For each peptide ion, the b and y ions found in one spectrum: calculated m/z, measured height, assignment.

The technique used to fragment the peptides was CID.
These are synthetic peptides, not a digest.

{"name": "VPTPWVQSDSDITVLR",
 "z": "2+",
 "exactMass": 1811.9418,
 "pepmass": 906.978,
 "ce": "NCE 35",
 "peak_list": [[288.203,0.020,"y2"],[298.176,0.030,"b3"],[387.271,0.010,"y3"],[488.319,0.080,"y4"],[581.308,0.060,"b5"],[601.403,0.210,"y5"],[680.377,0.070,"b6"],[709.867,0.030,"y12++"],[716.430,0.040,"y6"],[758.394,1.000,"y13++"],[803.462,0.210,"y7"],[808.435,0.200,"b7"],[857.444,0.240,"y15++"],[895.467,0.010,"b8"],[918.489,0.100,"y8"],[1005.521,0.350,"y9"],[1010.494,0.110,"b9"],[1097.526,0.010,"b10"],[1133.580,0.450,"y10"],[1212.553,0.150,"b11"],[1232.648,0.370,"y11"],[1325.637,0.030,"b12"],[1418.727,0.070,"y12"],[1515.780,0.290,"y13"],[1525.753,0.020,"b14"],[1616.828,0.110,"y14"],[1638.837,0.020,"b15"]]}

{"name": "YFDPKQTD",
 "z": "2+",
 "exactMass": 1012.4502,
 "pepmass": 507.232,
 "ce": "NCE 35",
 "peak_list": [[235.092,0.060,"y2"],[294.653,0.020,"y5++"],[311.139,0.530,"b2"],[352.167,0.020,"y6++"],[390.190,0.010,"b6++"],[425.701,0.020,"y7++"],[426.166,0.610,"b3"],[440.714,0.210,"b7++"],[491.246,0.050,"y4"],[588.299,0.810,"y5"],[651.314,0.020,"b5"],[703.326,1.000,"y6"],[779.372,0.080,"b6"],[850.394,0.040,"y7"],[880.420,0.090,"b7"]]}

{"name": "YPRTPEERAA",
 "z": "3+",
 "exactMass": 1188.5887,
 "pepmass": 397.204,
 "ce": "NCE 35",
 "peak_list": [[336.669,0.050,"y6++"],[372.687,0.030,"b6++"],[446.236,0.060,"y4"],[465.244,0.140,"y8++"],[513.770,1.000,"y9++"],[518.272,0.010,"b4"],[575.278,0.010,"y5"]]}

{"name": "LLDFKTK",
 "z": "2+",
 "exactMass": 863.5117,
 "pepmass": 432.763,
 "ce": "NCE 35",
 "peak_list": [[147.113,0.050,"y1"],[227.175,0.210,"b2"],[248.160,0.030,"y2"],[319.679,0.030,"y5++"],[342.202,0.080,"b3"],[376.255,0.080,"y3"],[489.271,0.010,"b4"],[523.324,0.110,"y4"],[617.366,0.020,"b5"],[638.351,1.000,"y5"],[718.413,0.120,"b6"],[751.435,0.110,"y6"]]}

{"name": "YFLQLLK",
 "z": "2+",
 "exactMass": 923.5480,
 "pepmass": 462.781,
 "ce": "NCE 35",
 "peak_list": [[147.113,0.030,"y1"],[260.197,0.050,"y2"],[311.139,0.350,"b2"],[373.281,0.050,"y3"],[381.250,0.010,"y6++"],[424.223,0.050,"b3"],[501.340,0.110,"y4"],[552.282,0.030,"b4"],[614.424,1.000,"y5"],[665.366,0.030,"b5"],[761.492,0.110,"y6"],[778.450,0.080,"b6"]]}

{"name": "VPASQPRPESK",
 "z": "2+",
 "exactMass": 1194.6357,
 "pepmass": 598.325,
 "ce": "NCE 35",
 "peak_list": [[197.128,0.040,"b2"],[234.145,0.110,"y2"],[268.166,0.030,"b3"],[355.198,0.030,"b4"],[460.240,0.050,"y4"],[464.746,0.090,"y8++"],[481.756,0.030,"b9++"],[483.256,0.140,"b5"],[500.265,0.100,"y9++"],[525.272,0.020,"b10++"],[548.791,1.000,"y10++"],[580.309,0.100,"b6"],[616.341,0.030,"y5"],[713.394,0.510,"y6"],[736.410,0.060,"b7"],[841.453,0.050,"y7"],[928.485,0.100,"y8"],[962.505,0.150,"b9"],[999.522,0.170,"y9"],[1049.537,0.020,"b10"],[1096.575,0.010,"y10"]]}

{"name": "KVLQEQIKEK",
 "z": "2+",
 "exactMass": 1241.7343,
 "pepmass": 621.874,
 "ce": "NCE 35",
 "peak_list": [[228.171,0.039,"b2"],[276.155,0.169,"y2"],[299.682,0.013,"b5++"],[323.200,0.052,"y5++"],[341.255,0.091,"b3"],[387.721,0.013,"y6++"],[404.250,0.156,"y3"],[451.751,0.052,"y7++"],[469.313,0.039,"b4"],[484.300,0.039,"b8++"],[508.293,0.312,"y8++"],[517.334,0.104,"y4"],[548.822,0.559,"b9++"],[557.827,1.000,"y9++"],[598.356,0.143,"b5"],[645.393,0.130,"y5"],[726.414,0.091,"b6"],[774.436,0.260,"y6"],[839.499,0.428,"b7"],[902.494,0.260,"y7"],[967.594,0.428,"b8"],[1015.578,0.701,"y8"],[1096.636,0.195,"b9"],[1114.647,0.312,"y9"]]}

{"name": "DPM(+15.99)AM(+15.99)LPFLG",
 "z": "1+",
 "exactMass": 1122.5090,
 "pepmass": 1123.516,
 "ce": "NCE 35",
 "peak_list": [[431.159,0.010,"b4"],[433.245,0.020,"y4"],[546.329,0.020,"y5"],[578.195,0.090,"b5"],[691.279,0.580,"b6"],[693.364,0.020,"y6"],[764.401,0.020,"y7"],[788.332,0.020,"b7"],[911.437,0.030,"y8"],[935.400,0.140,"b8"],[1008.489,0.030,"y9"],[1048.484,1.000,"b9"]]}

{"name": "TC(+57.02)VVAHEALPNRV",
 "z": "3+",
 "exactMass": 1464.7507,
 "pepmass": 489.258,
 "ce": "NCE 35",
 "peak_list": [[243.145,0.120,"y4++"],[262.086,0.190,"b2"],[274.187,0.010,"y2"],[299.687,0.020,"y5++"],[334.663,0.050,"b6++"],[361.154,0.070,"b3"],[388.230,0.050,"y3"],[399.184,0.170,"b7++"],[434.703,0.180,"b8++"],[460.222,0.050,"b4"],[468.257,0.220,"y8++"],[485.283,0.140,"y4"],[503.775,0.120,"y9++"],[553.309,0.380,"y10++"],[598.367,0.090,"y5"],[602.844,1.000,"y11++"],[668.318,0.020,"b6"],[669.404,0.090,"y6"],[674.843,0.060,"b12++"],[682.859,0.140,"y12++"],[798.447,0.040,"y7"],[868.398,0.100,"b8"],[981.482,0.040,"b9"]]}

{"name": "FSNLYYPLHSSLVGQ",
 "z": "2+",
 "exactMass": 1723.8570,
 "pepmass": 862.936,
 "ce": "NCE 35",
 "peak_list": [[303.166,0.040,"y3"],[349.151,0.040,"b3"],[416.250,0.020,"y4"],[462.235,0.080,"b4"],[590.314,0.050,"y6"],[625.298,0.190,"b5"],[688.864,0.020,"y12++"],[711.856,0.060,"b12++"],[727.373,0.070,"y7"],[745.886,0.020,"y13++"],[761.390,0.420,"b13++"],[788.361,0.250,"b6"],[789.402,0.150,"y14++"],[840.457,0.030,"y8"],[937.510,1.000,"y9"],[998.498,0.030,"b8"],[1100.573,0.770,"y10"],[1135.557,0.050,"b9"],[1222.589,0.020,"b10"],[1263.637,0.330,"y11"],[1309.621,0.040,"b11"],[1376.721,0.030,"y12"],[1422.705,0.240,"b12"],[1521.774,0.500,"b13"],[1578.795,0.120,"b14"]]}

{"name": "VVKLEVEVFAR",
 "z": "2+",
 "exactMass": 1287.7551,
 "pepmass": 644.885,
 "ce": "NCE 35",
 "peak_list": [[199.144,0.010,"b2"],[246.156,0.010,"y2"],[327.239,0.040,"b3"],[393.224,0.060,"y3"],[440.323,0.170,"b4"],[492.293,0.080,"y4"],[545.816,1.000,"y9++"],[569.366,0.090,"b5"],[595.351,0.100,"y10++"],[621.336,0.140,"y5"],[668.434,0.050,"b6"],[720.404,0.230,"y6"],[797.477,0.040,"b7"],[849.446,0.500,"y7"],[896.545,0.040,"b8"],[962.531,0.480,"y8"],[1043.614,0.020,"b9"],[1090.625,0.110,"y9"],[1114.651,0.020,"b10"]]}